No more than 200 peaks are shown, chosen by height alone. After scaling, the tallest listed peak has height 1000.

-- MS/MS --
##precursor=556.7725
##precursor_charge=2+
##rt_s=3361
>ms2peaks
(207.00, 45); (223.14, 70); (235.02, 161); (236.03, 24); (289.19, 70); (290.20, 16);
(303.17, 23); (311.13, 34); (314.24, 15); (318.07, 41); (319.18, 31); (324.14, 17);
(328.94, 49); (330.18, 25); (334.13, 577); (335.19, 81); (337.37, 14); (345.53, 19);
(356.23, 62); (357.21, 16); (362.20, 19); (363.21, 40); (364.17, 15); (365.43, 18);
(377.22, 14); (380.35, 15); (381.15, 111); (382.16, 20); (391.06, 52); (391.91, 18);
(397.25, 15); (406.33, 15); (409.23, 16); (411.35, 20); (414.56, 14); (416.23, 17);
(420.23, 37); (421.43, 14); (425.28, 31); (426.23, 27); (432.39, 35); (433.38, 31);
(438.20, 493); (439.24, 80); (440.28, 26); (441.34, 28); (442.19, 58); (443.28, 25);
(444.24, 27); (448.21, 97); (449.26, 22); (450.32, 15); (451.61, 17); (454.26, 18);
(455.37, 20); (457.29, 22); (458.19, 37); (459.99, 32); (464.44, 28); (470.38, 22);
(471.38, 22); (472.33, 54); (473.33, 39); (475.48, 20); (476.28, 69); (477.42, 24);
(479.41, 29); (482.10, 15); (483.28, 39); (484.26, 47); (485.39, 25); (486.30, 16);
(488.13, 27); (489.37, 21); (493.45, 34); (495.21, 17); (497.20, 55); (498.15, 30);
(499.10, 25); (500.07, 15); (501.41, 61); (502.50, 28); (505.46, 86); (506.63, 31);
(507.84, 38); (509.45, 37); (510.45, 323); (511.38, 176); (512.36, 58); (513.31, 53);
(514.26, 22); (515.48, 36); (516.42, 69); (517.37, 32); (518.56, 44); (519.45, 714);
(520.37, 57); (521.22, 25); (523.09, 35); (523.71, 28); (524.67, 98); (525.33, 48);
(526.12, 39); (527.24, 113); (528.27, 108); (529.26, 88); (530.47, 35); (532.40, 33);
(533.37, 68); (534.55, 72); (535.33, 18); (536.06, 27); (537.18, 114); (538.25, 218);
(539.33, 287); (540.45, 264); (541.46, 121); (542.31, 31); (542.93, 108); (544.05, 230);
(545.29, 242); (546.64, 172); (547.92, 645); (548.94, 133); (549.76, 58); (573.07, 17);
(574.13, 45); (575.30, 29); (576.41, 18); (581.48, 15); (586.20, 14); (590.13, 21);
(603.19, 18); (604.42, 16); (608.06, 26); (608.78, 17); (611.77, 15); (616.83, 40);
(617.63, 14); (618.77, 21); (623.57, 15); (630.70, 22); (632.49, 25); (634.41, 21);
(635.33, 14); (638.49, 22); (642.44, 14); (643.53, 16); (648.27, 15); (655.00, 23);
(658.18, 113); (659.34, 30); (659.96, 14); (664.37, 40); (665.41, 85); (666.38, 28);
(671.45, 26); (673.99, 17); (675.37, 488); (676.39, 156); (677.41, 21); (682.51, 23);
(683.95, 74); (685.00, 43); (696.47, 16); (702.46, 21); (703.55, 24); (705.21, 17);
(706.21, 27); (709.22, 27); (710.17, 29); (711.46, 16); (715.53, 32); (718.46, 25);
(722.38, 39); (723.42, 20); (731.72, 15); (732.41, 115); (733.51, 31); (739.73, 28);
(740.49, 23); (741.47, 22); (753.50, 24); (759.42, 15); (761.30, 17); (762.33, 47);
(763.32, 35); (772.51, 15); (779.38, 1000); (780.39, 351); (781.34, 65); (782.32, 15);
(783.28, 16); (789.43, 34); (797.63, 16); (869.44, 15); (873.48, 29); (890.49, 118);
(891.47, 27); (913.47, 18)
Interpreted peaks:
- y2 +FG, 223.14
- y4 +GT, 381.15
- y5 +G, 438.20
- y7 +NI, 665.41
- y8 +G, 722.38
- y9 +G, 779.38
- b2 +AY, 235.02
- b3 +V, 334.13
- b5 +GG, 448.21
- b7 +NI, 675.37
- b8 +G, 732.41
- b9 +G, 789.43
- b10 +T, 890.49
- b6-NH3, 545.29
- p-H2O^2, 547.92
- y4 isotope, 382.16
- y5 isotope, 439.24
- b5 isotope, 449.26
- y7 isotope, 666.38
- b7 isotope, 676.39
- y8 isotope, 723.42
- b8 isotope, 733.51
- y9 isotope, 780.39
- b10 isotope, 891.47
Matches:
1. AYVGGNIGGTFG	high
Modified residues: none | Elemental formula: C50H73N13O16 | Calculated mass: 1111.5298 Da | Precursor mass error: +0.6 ppm | Matched intensity: 38% | Protein: Signal peptide (NCTC8184_00954, A0A0H1UN48) | Protein positions: 183-194 | Measured neutral mass: 1111.530 Da | Residues whose order the peaks leave open: A1-Y2, N6-I7, F11-G12

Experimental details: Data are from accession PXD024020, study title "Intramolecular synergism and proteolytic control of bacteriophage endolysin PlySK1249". Species listed for the study: Streptococcus agalactiae FSL S3-026 and Streptococcus dysgalactiae subsp. equisimilis SK1249. The study examines how the multidomain architecture of the Streptococcus dysgalactiae phage endolysin PlySK1249 (amidase, LysM binding and CHAP endopeptidase domains) contributes to lysis and how host cell wall proteases cleave it. LC-MS/MS was used for three purposes: peptidoglycan digests from the full enzyme and truncated constructs, gel bands of proteolysed endolysin, and size-exclusion fractions of a cell wall protein extract, to identify the proteases. Peptidoglycan digests were filtered (5 kDa) and C18-desalted; gel bands and FASP-digested fractions were trypsin-digested. Nano-LC C18 reversed phase, data-dependent HCD on Q Exactive Plus or Orbitrap Fusion. enzyme=trypsin. Fragment m/z values are accurate only to about 0.5.